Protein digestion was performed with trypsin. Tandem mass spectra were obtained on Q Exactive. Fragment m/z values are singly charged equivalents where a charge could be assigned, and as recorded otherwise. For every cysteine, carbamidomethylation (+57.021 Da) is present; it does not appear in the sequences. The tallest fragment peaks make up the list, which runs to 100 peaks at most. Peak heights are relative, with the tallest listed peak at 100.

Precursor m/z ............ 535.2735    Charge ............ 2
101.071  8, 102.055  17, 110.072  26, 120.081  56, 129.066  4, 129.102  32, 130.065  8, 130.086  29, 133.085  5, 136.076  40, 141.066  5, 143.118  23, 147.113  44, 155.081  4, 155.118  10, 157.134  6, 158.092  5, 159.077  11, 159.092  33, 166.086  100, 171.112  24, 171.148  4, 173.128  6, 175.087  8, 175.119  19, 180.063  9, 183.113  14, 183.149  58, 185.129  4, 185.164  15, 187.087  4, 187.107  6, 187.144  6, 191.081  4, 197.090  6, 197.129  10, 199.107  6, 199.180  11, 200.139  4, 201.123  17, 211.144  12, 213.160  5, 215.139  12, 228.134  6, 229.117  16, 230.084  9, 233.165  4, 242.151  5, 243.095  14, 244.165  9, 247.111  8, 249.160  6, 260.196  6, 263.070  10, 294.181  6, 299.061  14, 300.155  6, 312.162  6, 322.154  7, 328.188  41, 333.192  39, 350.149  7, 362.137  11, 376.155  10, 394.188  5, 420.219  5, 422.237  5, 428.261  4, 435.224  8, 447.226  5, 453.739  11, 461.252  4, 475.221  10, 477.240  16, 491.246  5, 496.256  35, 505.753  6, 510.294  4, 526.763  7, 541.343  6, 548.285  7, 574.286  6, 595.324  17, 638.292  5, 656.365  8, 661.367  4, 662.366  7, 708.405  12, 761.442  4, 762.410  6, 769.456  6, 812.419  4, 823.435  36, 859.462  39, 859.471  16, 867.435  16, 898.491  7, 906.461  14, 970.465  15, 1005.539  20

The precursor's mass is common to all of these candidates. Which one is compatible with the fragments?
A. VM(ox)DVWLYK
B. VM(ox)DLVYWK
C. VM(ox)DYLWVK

B
Count the b and y ions that match: 6 for A, 11 for B and 7 for C.

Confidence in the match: 0.99
Annotation: y1 147.113; internal-DLV 328.188; imm. Y 136.076; y2 333.192; y6 823.435; y3 496.256; imm. W 159.092; y1-H2O 129.102; y1-NH3 130.086; y4 595.324; y7 970.465; b2-CH4SO 183.113; y5 708.405; b3 362.137; internal-M(ox)DL 376.155; b4 475.221; b2 247.111; precursor-NH3^2+ 526.763; b5 574.286; a4 447.226; internal-DLVY 491.246; b5-CH4SO 510.294